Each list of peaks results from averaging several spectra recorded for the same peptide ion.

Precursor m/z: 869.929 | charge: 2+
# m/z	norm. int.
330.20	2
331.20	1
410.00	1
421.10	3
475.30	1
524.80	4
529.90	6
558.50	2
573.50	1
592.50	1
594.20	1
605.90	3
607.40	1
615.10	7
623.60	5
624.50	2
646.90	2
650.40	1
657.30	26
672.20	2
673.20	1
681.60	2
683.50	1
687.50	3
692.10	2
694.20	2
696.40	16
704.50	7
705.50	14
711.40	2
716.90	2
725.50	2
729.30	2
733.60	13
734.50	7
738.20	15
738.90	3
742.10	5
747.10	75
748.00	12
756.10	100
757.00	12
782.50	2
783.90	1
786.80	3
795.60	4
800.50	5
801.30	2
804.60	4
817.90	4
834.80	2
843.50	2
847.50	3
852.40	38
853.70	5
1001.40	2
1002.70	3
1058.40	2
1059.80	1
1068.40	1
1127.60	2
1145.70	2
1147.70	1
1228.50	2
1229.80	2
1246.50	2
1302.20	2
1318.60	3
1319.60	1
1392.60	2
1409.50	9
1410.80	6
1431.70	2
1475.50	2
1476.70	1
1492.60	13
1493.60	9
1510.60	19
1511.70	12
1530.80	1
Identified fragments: {"y(3)": 330.20, "b(4)": 421.10, "b(6)": 672.20, "b(6) iso1": 673.20, "b(13)-H2O²⁺": 696.40, "b(13)²⁺": 705.50, "y(7)": 738.20, "b(14)-H2O²⁺": 747.10, "b(14)²⁺": 756.10, "b(7)-H2O": 782.50, "b(7)": 800.50, "y(8)": 852.40, "b(9)": 1001.40, "b(11)-H2O": 1127.60, "b(11)": 1145.70, "y(12)": 1318.60, "y(12) iso1": 1319.60, "b(13)": 1409.50, "b(14)-H2O": 1492.60, "b(14)": 1510.60, "b(14) iso1": 1511.70}
ID: HAVIHNQSNGSTYTPL - 99%
Chemical formula: C75H115N23O25 | Calculated monoisotopic mass: 1737.8434 Da | Matched intensity: 61% | Backbone bonds with an ion: 8 of 15 | From protein: 2-oxoglutarate dehydrogenase E1 component (sucA, P0AFG3)

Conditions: The origin of the sample is Escherichia coli. Fragmentation | CID. Expect fragment mass errors of up to 0.5 m/z.